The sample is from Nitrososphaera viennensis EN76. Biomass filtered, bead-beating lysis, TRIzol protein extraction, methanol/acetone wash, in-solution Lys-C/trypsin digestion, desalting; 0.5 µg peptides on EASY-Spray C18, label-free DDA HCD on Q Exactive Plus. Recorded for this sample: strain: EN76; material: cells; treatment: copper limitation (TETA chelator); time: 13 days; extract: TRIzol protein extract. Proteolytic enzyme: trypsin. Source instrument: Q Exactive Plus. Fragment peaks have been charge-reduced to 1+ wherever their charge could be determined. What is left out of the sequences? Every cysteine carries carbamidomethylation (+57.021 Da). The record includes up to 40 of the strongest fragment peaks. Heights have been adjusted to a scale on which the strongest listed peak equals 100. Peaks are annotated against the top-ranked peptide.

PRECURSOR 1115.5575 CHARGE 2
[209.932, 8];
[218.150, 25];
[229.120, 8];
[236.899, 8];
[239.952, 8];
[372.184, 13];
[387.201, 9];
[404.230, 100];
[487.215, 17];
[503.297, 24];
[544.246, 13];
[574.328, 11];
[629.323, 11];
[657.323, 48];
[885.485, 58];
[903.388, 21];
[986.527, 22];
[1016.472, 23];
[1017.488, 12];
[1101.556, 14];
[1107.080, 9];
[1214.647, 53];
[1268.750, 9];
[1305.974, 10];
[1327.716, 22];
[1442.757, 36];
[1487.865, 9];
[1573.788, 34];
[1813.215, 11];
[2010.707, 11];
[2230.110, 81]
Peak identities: y2 = 218.150, DI internal = 229.120, b4 = 372.184, y3-NH3 = 387.201, y3 = 404.230, b5 = 487.215, y4 = 503.297, b6 = 544.246, y5 = 574.328, a7 = 629.323, b7 = 657.323, y8 = 885.485, b9 = 903.388, y9 = 986.527, b10 = 1016.472, y10 = 1101.556, y11 = 1214.647, y12 = 1327.716, y13 = 1442.757, y14 = 1573.788, prec = 2230.110
Match: AGKDDGIMDILDTPDVAVWAK
How sure: confident
Modifications: none; Formula: C98H156N24O33S; Bond coverage: 14 of 20; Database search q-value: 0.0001; Protein match: Uncharacterized protein (NVIE_024620, A0A060HNI9); Residues: 2-22; Taxon: Nitrososphaera viennensis; Precursor neutral mass: 2229.100 Da; Stretches of unproven order: A1-D4, P14-V16, A20-K21